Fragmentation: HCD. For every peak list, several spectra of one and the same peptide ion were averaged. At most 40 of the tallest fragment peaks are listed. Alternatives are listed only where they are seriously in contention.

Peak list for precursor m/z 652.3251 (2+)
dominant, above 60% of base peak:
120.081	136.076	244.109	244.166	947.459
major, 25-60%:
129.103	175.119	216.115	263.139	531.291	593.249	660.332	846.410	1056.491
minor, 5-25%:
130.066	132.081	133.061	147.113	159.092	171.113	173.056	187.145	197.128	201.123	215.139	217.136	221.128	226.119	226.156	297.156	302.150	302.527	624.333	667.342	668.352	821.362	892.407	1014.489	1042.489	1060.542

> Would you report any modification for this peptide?
No.

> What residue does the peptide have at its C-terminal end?
Residue: arginine (R).

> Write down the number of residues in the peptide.
Its length is 11 residues.

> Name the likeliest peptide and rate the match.
GWLTWEAEVGR
Confidence: high, 99%
Alternatives: -

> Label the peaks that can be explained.
  159.092 imm(W)
  175.119 y1
  216.115 a2
  244.109 b2
  531.291 y5
  660.332 y6
  846.410 y7
  947.459 y8
  1060.542 y9